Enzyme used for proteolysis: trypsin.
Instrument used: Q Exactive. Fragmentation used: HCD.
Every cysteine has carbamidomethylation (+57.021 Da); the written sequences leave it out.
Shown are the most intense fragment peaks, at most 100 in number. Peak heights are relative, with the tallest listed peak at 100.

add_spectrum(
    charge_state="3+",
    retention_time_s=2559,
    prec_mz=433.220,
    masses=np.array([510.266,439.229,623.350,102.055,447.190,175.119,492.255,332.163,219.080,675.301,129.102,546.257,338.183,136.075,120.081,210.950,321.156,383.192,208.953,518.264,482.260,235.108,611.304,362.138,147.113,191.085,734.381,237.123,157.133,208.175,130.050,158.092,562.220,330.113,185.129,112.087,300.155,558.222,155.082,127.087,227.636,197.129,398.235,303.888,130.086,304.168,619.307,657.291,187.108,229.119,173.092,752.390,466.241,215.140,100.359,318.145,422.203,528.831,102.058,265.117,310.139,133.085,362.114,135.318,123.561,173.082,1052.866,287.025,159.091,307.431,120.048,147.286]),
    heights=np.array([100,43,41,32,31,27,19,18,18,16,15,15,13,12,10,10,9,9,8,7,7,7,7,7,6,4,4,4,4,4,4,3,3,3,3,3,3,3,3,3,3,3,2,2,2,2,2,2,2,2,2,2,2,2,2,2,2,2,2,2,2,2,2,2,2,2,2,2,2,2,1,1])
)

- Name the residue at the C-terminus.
  That is arginine (R).

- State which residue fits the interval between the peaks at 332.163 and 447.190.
  The match is aspartate (D): gap 115.027, residue mass 115.027.

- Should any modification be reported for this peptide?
  Yes. Present: oxidation on M1.

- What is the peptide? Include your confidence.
  M(ox)ALDVEIATYR
How sure: 0.99

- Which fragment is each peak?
  102.055 (imm(E)) | 112.087 (imm(R-NH3)) | 120.048 (a1) | 136.075 (imm(Y)) | 155.082 (b2-CH4SO) | 157.133 (internal AL-CO) | 158.092 (y1-NH3) | 173.092 (internal AT) | 175.119 (y1) | 185.129 (internal AL) | 191.085 (a2) | 219.080 (b2) | 229.119 (internal LD) | 237.123 (internal TY-CO) | 265.117 (internal TY) | 300.155 (internal ALD) | 304.168 (a3) | 321.156 (y2-NH3) | 332.163 (b3) | 338.183 (y2) | 383.192 (b4-CH4SO) | 422.203 (y3-NH3) | 439.229 (y3) | 447.190 (b4) | 482.260 (b5-CH4SO) | 492.255 (y4-H2O) | 510.266 (y4) | 518.264 (a5) | 546.257 (b5) | 611.304 (b6-CH4SO) | 623.350 (y5) | 657.291 (b6-H2O) | 675.301 (b6) | 734.381 (y6-H2O) | 752.390 (y6)

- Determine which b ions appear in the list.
  b2, b3, b4, b5 and b6.

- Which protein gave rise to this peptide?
  Desmin (DES, P17661), residues 396 to 406.

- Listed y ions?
  y1, y2, y3, y4, y5 and y6.